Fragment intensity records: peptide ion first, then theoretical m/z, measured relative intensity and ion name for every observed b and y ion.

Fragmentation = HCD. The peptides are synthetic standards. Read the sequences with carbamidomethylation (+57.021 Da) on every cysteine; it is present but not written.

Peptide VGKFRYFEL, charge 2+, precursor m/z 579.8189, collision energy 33
132.102 24 y1
157.097 9 b2
261.145 5 y2
285.192 3 b3
294.684 1 b5^2
376.216 3 b6^2
408.213 1 y3
432.261 7 b4
449.750 14 b7^2
501.774 23 y7^2
514.272 33 b8^2
530.285 50 y8^2
588.362 11 b5
727.377 18 y5
751.425 9 b6
874.446 100 y6
898.493 24 b7
1002.541 21 y7
1027.536 28 b8
1059.562 65 y8

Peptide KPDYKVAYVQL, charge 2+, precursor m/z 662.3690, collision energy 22
132.102 4 y1
226.155 20 b2
260.160 49 y2
341.182 12 b3
359.229 15 y3
483.258 6 b8^2
504.245 7 b4
522.292 6 y4
532.792 20 b9^2
593.329 6 y5
596.822 100 b10^2
598.322 16 y10^2
632.340 4 b5
731.409 10 b6
802.446 12 b7
820.493 3 y7
965.509 21 b8
983.556 12 y8
1064.578 76 b9
1098.583 17 y9
1195.636 25 y10

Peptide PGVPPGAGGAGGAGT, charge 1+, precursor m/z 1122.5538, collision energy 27
351.203 2 b4
505.277 1 b6
576.314 7 b7
633.336 2 b8
675.306 1 y10
690.357 2 b9
761.394 5 b10
772.358 6 y11
818.416 2 b11
869.411 100 y12
875.437 2 b12
946.474 6 b13
968.480 3 y13
1003.496 3 b14

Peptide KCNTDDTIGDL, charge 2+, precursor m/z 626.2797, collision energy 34
132.102 100 y1
247.129 64 y2
289.133 7 b2
304.150 16 y3
310.129 2 b5^2
367.642 3 b6^2
403.176 6 b3
417.234 6 y4
418.166 14 b7^2
504.223 6 b4
619.250 22 b5
734.277 33 b6
835.325 72 b7
948.409 21 b8
1005.431 7 b9
1120.458 20 b10

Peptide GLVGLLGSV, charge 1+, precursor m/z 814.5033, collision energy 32
171.113 17 b2
205.118 17 y2
262.140 13 y3
270.181 36 b3
327.203 83 b4
375.224 17 y4
440.287 100 b5
488.308 6 y5
545.329 6 y6
553.371 24 b6
610.392 6 b7
644.398 5 y7
697.424 4 b8

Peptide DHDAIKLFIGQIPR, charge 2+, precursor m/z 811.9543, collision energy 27
175.119 4 y1
253.093 26 b2
272.172 21 y2
368.120 28 b3
385.256 5 y3
439.157 52 b4
513.314 3 y4
536.337 3 y9^2
552.241 51 b5
570.336 32 y5
680.336 15 b6
683.420 19 y6
685.911 20 y12^2
754.441 100 y13^2
793.420 19 b7
830.488 43 y7
940.489 11 b8
943.572 50 y8
1053.573 15 b9
1071.667 65 y9
1184.751 17 y10
1238.653 6 b11
1255.788 21 y11
1351.737 10 b12
1370.815 15 y12

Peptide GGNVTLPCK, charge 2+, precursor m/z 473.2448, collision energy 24
115.050 4 b2
147.113 6 y1
229.093 41 b3
307.143 6 y2
328.162 19 b4
404.196 80 y3
416.223 2 y7^2
429.209 5 b5
517.280 28 y4
542.293 5 b6
618.328 100 y5
717.396 16 y6
831.439 2 y7

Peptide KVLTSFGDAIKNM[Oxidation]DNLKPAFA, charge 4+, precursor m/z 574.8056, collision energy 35
228.171 23 b2
237.123 77 y2
308.160 6 y3
341.255 32 b3
405.213 100 y4
442.302 19 b4
529.334 84 b5
533.308 42 y5
632.821 26 y11^2
637.859 6 b12^2
646.392 10 y6
676.403 19 b6
687.366 13 b19^3
689.363 23 y12^2
711.376 6 b13^2
724.882 13 y13^2
736.389 6 b20^3
760.435 13 y7
768.890 10 b14^2
810.906 16 y15^2
825.911 6 b15^2
848.451 26 b8
875.462 6 y8
882.453 10 b16^2
919.488 19 b9
946.501 6 b17^2
1032.572 10 b10
1136.541 6 y10

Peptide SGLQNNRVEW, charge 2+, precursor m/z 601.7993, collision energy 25
205.097 100 y1
258.145 14 b3
334.140 19 y2
386.203 10 b4
435.233 14 b8^2
473.230 29 y7^2
499.754 38 b9^2
500.246 14 b5
529.773 14 y8^2
703.352 19 y5
770.390 24 b7
817.395 67 y6
869.459 67 b8
945.454 38 y7
998.501 76 b9

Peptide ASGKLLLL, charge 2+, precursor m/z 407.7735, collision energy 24
132.102 100 y1
159.076 33 b2
245.186 28 y2
285.684 5 b6^2
342.226 9 b7^2
344.193 5 b4
358.270 1 y3
372.255 6 y7^2
457.277 12 b5
471.354 2 y4
570.361 96 b6
599.449 2 y5
656.471 60 y6
683.445 100 b7
743.503 32 y7

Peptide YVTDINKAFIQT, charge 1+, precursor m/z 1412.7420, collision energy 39
248.124 7 y2
263.139 100 b2
364.187 20 b3
479.214 60 b4
592.298 10 b5
905.473 22 b8